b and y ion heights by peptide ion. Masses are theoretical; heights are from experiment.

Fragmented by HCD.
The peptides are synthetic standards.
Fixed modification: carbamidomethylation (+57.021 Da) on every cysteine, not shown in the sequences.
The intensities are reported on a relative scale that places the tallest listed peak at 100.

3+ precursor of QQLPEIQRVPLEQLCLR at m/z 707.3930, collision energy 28
175.1190 2 y1
257.1244 10 b2
370.2085 7 b3
448.2337 1 y3
514.7815 4 y8^2
561.3177 2 y4
642.3663 3 y10^2
689.3763 4 y5
706.3956 9 y11^2
762.9376 13 y12^2
818.4189 4 y6
827.4589 7 y13^2
875.9853 100 y14^2
931.5030 2 y7
932.5273 28 y15^2
996.5566 1 y16^2
1028.5558 8 y8

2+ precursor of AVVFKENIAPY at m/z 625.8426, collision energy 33
171.1128 9 b2
182.0812 3 y1
270.1812 8 b3
279.1339 100 y2
350.1711 4 y3
417.2496 2 b4
545.3446 1 b5
674.3872 2 b6
788.4301 9 b7
901.5142 5 b8
972.5513 6 b9
981.5040 1 y8

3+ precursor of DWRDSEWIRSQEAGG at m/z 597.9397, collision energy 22
133.0608 40 y2
204.0979 10 y3
333.1405 1 y4
395.1617 3 b6^2
488.2014 5 b7^2
502.2514 2 y9^2
544.7434 3 b8^2
548.2311 2 y6
622.7940 8 b9^2
704.3322 4 y7
730.3393 18 b11^2
789.3162 5 b6
794.8606 79 b12^2
817.4163 4 y8
830.3792 100 b13^2
858.8899 9 b14^2
975.3955 5 b7

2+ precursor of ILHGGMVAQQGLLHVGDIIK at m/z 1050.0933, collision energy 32
147.1128 10 y1
260.1969 11 y2
364.2343 75 b3
373.2809 15 y3
421.2558 16 b4
478.2773 13 b5
488.3079 7 y4
545.3293 44 y5
609.3177 33 b6
644.3978 18 y6
708.3862 33 b7
777.9323 13 b15^2
779.4233 15 b8
781.4567 39 y7
863.9565 56 b17^2
868.4798 11 y17^2
894.5407 18 y8
907.4818 11 b9
920.4985 26 b18^2
937.0093 100 y18^2
977.0406 11 b19^2
993.5513 13 y19^2
1035.5404 15 b10
1064.6462 20 y10
1092.5619 20 b11
1192.7048 10 y11
1205.6460 15 b12
1318.7300 20 b13
1320.7634 15 y12
1391.8005 46 y13
1455.7889 8 b14
1490.8689 13 y14
1554.8573 10 b15
1678.9309 16 y16
1735.9524 33 y17

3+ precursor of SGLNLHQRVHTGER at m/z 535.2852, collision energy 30
145.0608 6 b2
175.1190 12 y1
258.1448 11 b3
300.1484 3 y5^2
349.6826 1 y6^2
361.1830 4 y3
372.1878 10 b4
427.7332 11 y7^2
453.7488 10 b8^2
462.2307 12 y4
485.2718 5 b5
491.7625 48 y8^2
503.2831 5 b9^2
560.2919 97 y9^2
571.8125 4 b10^2
599.2896 12 y5
616.8340 52 y10^2
622.3307 7 b6
673.8555 100 y11^2
698.3580 5 y6
715.3684 8 b13^2
730.3975 19 y12^2
750.3893 5 b7
758.9082 9 y13^2
1005.5588 2 b9

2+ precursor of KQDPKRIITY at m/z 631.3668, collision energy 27
182.0812 7 y1
257.1608 6 b2
283.1288 16 y2
372.1878 50 b3
433.7640 3 b7^2
445.7766 12 y7^2
490.3060 42 b8^2
540.8298 33 b9^2
567.3193 26 y9^2
665.3981 4 y5
753.4366 2 b6
866.5207 3 b7
890.5458 100 y7
979.6047 10 b8
1005.5728 46 y8
1133.6313 21 y9

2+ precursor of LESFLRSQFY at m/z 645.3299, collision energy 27
182.0812 38 y1
243.1339 44 b2
329.1496 21 y2
330.1660 12 b3
481.2587 5 b8^2
554.7929 6 b9^2
700.3413 15 y5
746.4196 5 b6
813.4254 16 y6
960.4938 15 y7
961.5101 39 b8
1047.5258 100 y8
1108.5786 16 b9
1176.5684 14 y9

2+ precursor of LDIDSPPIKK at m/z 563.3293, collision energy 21
147.1128 10 y1
229.1183 35 b2
275.2078 9 y2
335.2183 3 y6^2
342.2024 10 b3
449.2738 100 y8^2
457.2293 26 b4
485.3446 3 y4
506.7873 29 y9^2
544.2613 9 b5
582.3973 27 y5
641.3141 1 b6
669.4294 35 y6
784.4564 33 y7
851.4509 5 b8
897.5404 18 y8
979.5459 3 b9
1012.5673 6 y9

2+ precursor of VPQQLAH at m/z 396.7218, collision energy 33
156.0768 100 y1
197.1284 4 b2
227.1139 11 y2
325.1870 3 b3
340.1979 6 y3
347.1876 32 y6^2
468.2565 11 y4
596.3151 8 y5
693.3679 7 y6

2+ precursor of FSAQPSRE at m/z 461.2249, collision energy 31
235.1077 15 b2
244.6268 3 y4^2
304.1616 2 y2
306.1448 1 b3
391.1936 3 y3
434.2034 2 b4
488.2463 100 y4
616.3049 15 y5
687.3420 42 y6
774.3741 36 y7